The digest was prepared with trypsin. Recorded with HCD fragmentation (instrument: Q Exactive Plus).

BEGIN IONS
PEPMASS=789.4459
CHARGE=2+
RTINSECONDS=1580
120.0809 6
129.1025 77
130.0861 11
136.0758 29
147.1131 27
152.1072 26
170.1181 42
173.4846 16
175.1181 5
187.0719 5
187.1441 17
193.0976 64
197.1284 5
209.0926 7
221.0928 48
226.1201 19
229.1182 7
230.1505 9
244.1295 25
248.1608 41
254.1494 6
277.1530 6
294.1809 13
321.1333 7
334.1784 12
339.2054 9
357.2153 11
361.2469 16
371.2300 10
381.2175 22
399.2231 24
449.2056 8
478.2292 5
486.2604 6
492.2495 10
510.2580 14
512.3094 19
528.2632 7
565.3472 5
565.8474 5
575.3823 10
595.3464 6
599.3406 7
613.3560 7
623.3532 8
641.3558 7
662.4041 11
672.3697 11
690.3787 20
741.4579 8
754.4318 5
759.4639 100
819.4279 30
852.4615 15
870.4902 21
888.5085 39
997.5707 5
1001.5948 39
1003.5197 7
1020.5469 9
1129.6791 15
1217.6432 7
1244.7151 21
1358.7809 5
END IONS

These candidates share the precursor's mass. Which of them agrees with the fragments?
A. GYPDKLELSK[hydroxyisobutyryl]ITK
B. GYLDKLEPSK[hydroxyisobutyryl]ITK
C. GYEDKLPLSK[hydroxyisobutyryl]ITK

Option B.

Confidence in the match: strong
Peaks accounted for: 147.1131 is y1, 248.1608 is y2, 361.2469 is y3, 575.3823 is y4, 662.4041 is y5, 759.4639 is y6, 888.5085 is y7, 1001.5948 is y8, 1129.6791 is y9, 565.3472 is y9++, 1244.7151 is y10, 221.0928 is b2, 334.1784 is b3, 449.2056 is b4, 690.3787 is b6, 819.4279 is b7, 1003.5197 is b9, 1217.6432 is b10, 129.1025 is y1-H2O, 130.0861 is y1-NH3, 230.1505 is y2-H2O, 741.4579 is y6-H2O, 371.2300 is y6-H2O++, 870.4902 is y7-H2O, 672.3697 is b6-H2O, 193.0976 is a2, 229.1182 is int(LD), 244.1295 is int(DK), 357.2153 is int(LDK), 381.2175 is int(PSK[hydroxyisobutyryl]-H2O), 399.2231 is int(PSK[hydroxyisobutyryl]), 486.2604 is int(DKLE), 512.3094 is int(PSK[hydroxyisobutyryl]I), 613.3560 is int(PSK[hydroxyisobutyryl]IT), 136.0758 is imm(Y), 565.8474 is y9++ 13C